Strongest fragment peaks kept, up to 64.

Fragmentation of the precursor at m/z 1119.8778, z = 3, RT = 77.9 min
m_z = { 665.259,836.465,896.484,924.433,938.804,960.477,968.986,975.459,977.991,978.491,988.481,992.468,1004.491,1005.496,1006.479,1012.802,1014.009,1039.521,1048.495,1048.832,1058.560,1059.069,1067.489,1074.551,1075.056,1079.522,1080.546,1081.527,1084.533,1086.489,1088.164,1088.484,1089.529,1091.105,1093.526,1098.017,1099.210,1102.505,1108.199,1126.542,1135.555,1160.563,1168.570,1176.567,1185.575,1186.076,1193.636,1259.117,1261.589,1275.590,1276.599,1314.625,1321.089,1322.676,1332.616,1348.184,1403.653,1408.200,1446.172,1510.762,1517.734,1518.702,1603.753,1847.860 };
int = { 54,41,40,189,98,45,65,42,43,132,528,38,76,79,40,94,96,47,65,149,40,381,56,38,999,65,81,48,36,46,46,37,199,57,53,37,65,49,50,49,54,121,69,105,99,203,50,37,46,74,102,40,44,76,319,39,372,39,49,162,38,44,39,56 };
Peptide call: LTPRPSPSPM(ox)IESTPM(ox)SIAGDATPLLDEMDR
Reliability: 0.90
Close rivals: -
Mods: oxidation on M10 and oxidation on M16 | Formula: C141H233N37O51S3 | Mass error: +5.3 ppm | Bond coverage: 13 of 30 | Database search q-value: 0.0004 | Observed mass: 3356.612 Da | Order not shown by the fragments: L1-T2, P3-S8, P9-M10, S13-T14, P15-I18, P24-L26, D27-R31
Explained peaks: 988.481 [y8]; 1403.653 [y13]; 1332.616 [y12]; 1186.076 [b23(2+)+i]; 1089.529 [y9]; 924.433 [y17(2+)]; 1510.762 [b14]; 1048.832 [y29(3+)+i]; 1160.563 [y10]; 1176.567 [b23-H2O(2+)]; 1276.599 [y11+i]; 1185.575 [b23(2+)]; 1080.546 [b10]; 1322.676 [b12]; 1275.590 [y11]; 1048.495 [y29(3+)]; 968.986 [b18-H2O(2+)]; 1847.860 [y17]; 665.259 [y5]; 1193.636 [b11]; 1126.542 [b22-NH3(2+)]; 1261.589 [y23(2+)]; 977.991 [b18(2+)]; 836.465 [b8]

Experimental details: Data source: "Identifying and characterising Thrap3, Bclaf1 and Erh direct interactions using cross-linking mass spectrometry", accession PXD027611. organism=Mus musculus. enzyme=trypsin. Instrument: Orbitrap Fusion Lumos (fragmentation by CID).